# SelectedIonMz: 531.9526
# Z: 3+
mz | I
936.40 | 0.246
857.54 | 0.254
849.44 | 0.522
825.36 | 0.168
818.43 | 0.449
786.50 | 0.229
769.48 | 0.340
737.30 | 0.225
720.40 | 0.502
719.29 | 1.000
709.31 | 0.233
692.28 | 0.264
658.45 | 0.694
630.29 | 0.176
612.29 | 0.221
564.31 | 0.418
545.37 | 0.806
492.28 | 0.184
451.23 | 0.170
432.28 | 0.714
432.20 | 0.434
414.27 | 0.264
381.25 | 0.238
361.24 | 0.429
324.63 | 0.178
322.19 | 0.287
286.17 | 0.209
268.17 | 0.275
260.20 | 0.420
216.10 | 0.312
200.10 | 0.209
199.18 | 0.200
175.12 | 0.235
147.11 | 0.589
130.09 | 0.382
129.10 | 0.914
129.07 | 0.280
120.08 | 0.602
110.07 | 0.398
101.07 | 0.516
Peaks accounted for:
- y1+, 147.11
- y2+, 260.20
- y3+, 361.24
- y4+, 432.28
- y5+, 545.37
- y6+, 658.45
- y7+, 786.50
- y8+, 857.54
- b2+, 129.07
- b7+, 737.30
- b9+, 936.40
- y1-H2O+, 129.10
- y1-NH3+, 130.09
- y4-H2O+, 414.27
- y7-NH3+, 769.48
- b7-H2O+, 719.29
- a2+, 101.07
- a7+, 709.31
- int AQ, 200.10
- int IAT-H2O, 268.17
- int IAT, 286.17
- H immonium, 110.07
Candidates:
1. AGPH[+15.9949]C[+57.0215]PTAQLIATLK 50%
2. AGP[+15.9949]HC[+57.0215]PTAQLIATLK 10%
3. AGPHC[+57.0215]P[+15.9949]TAQLIATLK 10%
The fragments leave the site open.
Measured neutral mass: 1592.836 Da

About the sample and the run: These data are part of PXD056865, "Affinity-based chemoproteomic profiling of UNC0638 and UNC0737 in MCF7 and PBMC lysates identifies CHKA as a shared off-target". Sample: Homo sapiens. Sample conditions: strain: peripheral blood mononuclear cells; material: whole cell lysate; extract: affinity pull-down on immobilised UNC0965 (biotinylated UNC0638). The digest was prepared with trypsin. Source instrument: Q Exactive. Peaks come from MaxQuant's processed lists, in which most multiply charged fragments are given as 1+.